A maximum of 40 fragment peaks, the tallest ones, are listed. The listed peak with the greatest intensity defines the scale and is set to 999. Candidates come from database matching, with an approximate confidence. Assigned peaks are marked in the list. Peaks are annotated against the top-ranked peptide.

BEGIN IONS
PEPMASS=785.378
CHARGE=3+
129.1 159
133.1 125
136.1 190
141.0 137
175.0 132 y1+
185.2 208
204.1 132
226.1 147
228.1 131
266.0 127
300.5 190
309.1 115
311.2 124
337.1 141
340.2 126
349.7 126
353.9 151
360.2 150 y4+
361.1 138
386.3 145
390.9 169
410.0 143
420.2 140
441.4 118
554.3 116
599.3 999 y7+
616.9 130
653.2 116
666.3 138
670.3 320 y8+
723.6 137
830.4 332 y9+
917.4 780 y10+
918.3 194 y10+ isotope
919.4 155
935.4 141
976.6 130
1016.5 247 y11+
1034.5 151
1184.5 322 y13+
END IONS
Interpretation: STAGSPPAAAGSGTGPAVSC[+57.0215]APAAGAGR
Confidence: highly likely, 90%
Mods: carbamidomethylation on C20
Elemental formula: C95H156N32O36S
Monoisotopic mass: 2353.1081 Da
Matched intensity: 44%
Cleavages seen: 8 of 27
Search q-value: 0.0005
Protein: Glucocorticoid-induced transcript 1 protein (Glcci1, A0A0G2JU60)
Residues: 22-49
Taxon: Rattus norvegicus
Residues the ladder does not order: S1-G15, P16-A17, P22-A24, G25-G27

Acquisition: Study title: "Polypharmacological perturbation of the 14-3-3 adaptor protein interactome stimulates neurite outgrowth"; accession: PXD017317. The sample analysed here came from Rattus norvegicus. Sample conditions: material: cortical neuron lysate; time: 7 days in vitro; extract: GST-14-3-3 epsilon pull-down. The proteins were cleaved with trypsin. Measurements were performed with Orbitrap Fusion as the instrument. Fragment m/z values are accurate only to about 0.5.